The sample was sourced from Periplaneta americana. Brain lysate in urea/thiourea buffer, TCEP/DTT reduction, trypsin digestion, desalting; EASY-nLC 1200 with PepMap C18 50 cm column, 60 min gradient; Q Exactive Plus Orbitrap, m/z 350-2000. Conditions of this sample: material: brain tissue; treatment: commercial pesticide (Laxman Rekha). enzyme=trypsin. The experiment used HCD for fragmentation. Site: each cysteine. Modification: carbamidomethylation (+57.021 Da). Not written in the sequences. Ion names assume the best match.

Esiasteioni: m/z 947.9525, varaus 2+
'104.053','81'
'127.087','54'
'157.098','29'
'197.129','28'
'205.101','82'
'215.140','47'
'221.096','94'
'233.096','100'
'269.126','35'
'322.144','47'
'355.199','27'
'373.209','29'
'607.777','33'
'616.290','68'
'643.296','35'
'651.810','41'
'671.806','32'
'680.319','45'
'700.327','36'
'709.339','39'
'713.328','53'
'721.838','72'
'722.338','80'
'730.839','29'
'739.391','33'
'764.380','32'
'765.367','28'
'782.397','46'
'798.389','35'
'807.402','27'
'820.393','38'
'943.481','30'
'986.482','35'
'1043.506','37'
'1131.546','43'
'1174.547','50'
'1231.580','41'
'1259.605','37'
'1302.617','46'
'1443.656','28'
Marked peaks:
- M immonium, 104.053
- int. GV, 157.098
- int. TL-H2O, 197.129
- int. TM-CO, 205.101
- int. TL, 215.140
- y2+, 221.096
- int. TM, 233.096
- y3+, 322.144
- int. GTLT, 373.209
- b12-NH3++, 607.777
- b12++, 616.290
- b13-NH3++, 643.296
- b13++, 651.810
- b14-NH3++, 671.806
- b14++, 680.319
- b15-H2O++, 721.838
- b15-NH3++, 722.338
- b15++, 730.839
- b7-H2O+, 764.380
- b7-NH3+, 765.367
- b7+, 782.397
- b9+, 986.482
- b10+, 1043.506
- b11+, 1174.547
- b12+, 1231.580
- b13+, 1302.617
- b15-NH3+, 1443.656
Best hit: K(+43.01)YGPHGVGFGMGAGTLTMA, 55%; else (+43.01)-KYGPHGVGFGMGAGTLTMA, 30%
The peaks do not settle the modification site.
Taxon: Periplaneta americana